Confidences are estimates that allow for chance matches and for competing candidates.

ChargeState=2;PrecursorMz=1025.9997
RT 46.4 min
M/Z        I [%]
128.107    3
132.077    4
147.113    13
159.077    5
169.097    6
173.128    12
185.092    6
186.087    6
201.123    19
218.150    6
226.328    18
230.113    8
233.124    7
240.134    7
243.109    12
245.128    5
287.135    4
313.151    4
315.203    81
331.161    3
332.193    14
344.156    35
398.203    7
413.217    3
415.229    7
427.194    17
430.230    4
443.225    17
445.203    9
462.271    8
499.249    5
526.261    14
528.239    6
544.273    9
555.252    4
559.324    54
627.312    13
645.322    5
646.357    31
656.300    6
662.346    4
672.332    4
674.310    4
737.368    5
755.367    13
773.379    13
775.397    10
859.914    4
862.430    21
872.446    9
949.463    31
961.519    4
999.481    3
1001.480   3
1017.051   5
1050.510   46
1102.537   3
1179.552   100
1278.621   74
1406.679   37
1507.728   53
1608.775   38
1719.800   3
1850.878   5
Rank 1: VTGGQTTQVETSSESPFPAK
Confidence in the match: secure
Formula: C87H139N23O34; Monoisotopic mass: 2049.9855 Da; Matched intensity: 87%; Bond coverage: 16 of 19; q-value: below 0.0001; Protein match: Microtubule-associated protein 2 (Map2, P15146); Location: 778-797; Species: Rattus norvegicus; Observed mass: 2049.985 Da; Order not shown by the fragments: V1-T2, G3-Q5
Fragment ions:
147.11 → y1
218.15 → y2
315.20 → y3
462.27 → y4
559.32 → y5
646.36 → y6
775.40 → y7
862.43 → y8
949.46 → y9
1050.51 → y10
1179.55 → y11
1278.62 → y12
1406.68 → y13
1507.73 → y14
1608.78 → y15
1850.88 → y18
201.12 → b2
443.23 → b5
544.27 → b6
645.32 → b7
773.38 → b8
872.45 → b9
1102.54 → b11
859.91 → y16-H2O^2
240.13 → b3-H2O
526.26 → b6-H2O
627.31 → b7-H2O
755.37 → b8-H2O
173.13 → a2
415.23 → a5
159.08 → internal-TG
169.10 → internal-PA
185.09 → internal-SP
186.09 → internal-GQ
230.11 → internal-QT
243.11 → internal-GGQ
245.13 → internal-PF
287.14 → internal-GQT
313.15 → internal-QTT-H2O
331.16 → internal-QTT
344.16 → internal-TGGQ
413.22 → internal-PFPA
430.23 → internal-TTQV

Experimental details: Species sampled: Rattus norvegicus. Sample details: strain: Brown Norway; material: visual cortex; treatment: orchiectomy. The sample was digested using trypsin. Data acquired on Orbitrap Exploris 480.